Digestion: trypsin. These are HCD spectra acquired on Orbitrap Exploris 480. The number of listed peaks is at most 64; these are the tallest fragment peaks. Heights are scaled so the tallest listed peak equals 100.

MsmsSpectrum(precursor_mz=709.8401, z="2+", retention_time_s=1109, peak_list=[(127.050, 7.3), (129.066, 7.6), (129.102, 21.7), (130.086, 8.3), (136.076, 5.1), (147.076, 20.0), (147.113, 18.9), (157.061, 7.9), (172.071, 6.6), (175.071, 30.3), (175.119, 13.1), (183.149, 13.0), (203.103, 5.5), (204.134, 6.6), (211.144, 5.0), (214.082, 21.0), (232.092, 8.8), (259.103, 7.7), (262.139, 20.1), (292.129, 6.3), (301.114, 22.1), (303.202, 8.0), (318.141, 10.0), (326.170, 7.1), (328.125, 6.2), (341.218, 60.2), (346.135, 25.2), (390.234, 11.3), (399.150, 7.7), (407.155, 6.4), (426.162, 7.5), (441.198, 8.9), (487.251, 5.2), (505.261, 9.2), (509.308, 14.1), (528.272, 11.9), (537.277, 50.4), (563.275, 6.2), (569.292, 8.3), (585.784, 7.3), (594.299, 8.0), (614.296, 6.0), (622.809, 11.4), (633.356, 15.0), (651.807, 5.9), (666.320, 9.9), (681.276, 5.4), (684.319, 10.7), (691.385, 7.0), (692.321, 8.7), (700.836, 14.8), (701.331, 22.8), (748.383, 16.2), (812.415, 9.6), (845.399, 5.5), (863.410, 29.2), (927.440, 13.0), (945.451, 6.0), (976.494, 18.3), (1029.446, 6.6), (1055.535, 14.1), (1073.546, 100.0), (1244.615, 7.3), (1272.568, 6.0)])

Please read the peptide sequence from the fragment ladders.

Precursor m/z = 709.8401, charge = 2+, neutral mass = 1417.666 Da.

Reading the y ions from the C-terminus, with water plus a proton (19.018) as the start:
y1 147.113: +128.095 = K
y2 262.139: +115.026 = D
y3 390.234: +128.095 = K
y4 505.261: +115.027 = D
y5 633.356: +128.095 = K
y6 748.383: +115.027 = D
y7 863.410: +115.027 = a gap consistent with D
y8 976.494: +113.084 = L/I
y9 1073.546: +97.052 = P
y11 1244.615: +171.069 = a gap that fits G + N (order open)
From: last y ion; to: whole peptide (MH+); difference: 174.06 = a gap consistent with S + S

Beginning at a proton (1.007), read the b ions from the N-terminus:
b2 175.071: +174.064 = a gap consistent with S + S
b3 232.092: +57.021 = G
b4 346.135: +114.043 = N
b(n) 1029.446: +683.311 = a gap (residues unknown)
b(n) 1272.568: +243.122 = a gap that fits D + K, or R + S (order open)
Subtract the last b ion from the whole peptide (MH+, less water): 128.09 = K

These singly charged ions give only part of the sequence: [174.064 Da]GNPL[115.027 Da]DKDKDK. Mass does not tell L from I, so L stands for either.

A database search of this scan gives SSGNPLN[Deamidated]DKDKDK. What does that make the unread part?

174.064 = SS (calculated 174.064)
115.027 = N[Deamidated] (calculated 115.027)
The peptide's calculated mass is 1417.669 Da.

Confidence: high, 99%
Fragment matches: 129.10 = y1-H2O | 130.09 = y1-NH3 | 147.08 = a2 | 147.11 = y1 | 157.06 = b2-H2O | 172.07 = int GN | 175.07 = b2 | 183.15 = int PL-CO | 211.14 = int PL | 214.08 = b3-H2O | 232.09 = b3 | 259.10 = int SGN | 262.14 = y2 | 318.14 = a4 | 326.17 = int PLN[Deamidated] | 328.13 = b4-H2O | 346.14 = b4 | 390.23 = y3 | 426.16 = b5-NH3 | 441.20 = int PLN[Deamidated]D | 487.25 = y4-H2O | 505.26 = y4 | 528.27 = y9-H2O²⁺ | 537.28 = y9²⁺ | 569.29 = int PLN[Deamidated]DK | 585.78 = y10-NH3²⁺ | 594.30 = y10²⁺ | 614.30 = y11-NH3²⁺ | 622.81 = y11²⁺ | 633.36 = y5 | 666.32 = y12²⁺ | 684.32 = int PLN[Deamidated]DKD | 700.84 = p-H2O²⁺ | 701.33 = p-NH3²⁺ | 748.38 = y6 | 845.40 = y7-H2O | 863.41 = y7 | 976.49 = y8 | 1029.45 = b10 | 1055.54 = y9-H2O | 1073.55 = y9 | 1244.62 = y11 | 1272.57 = b12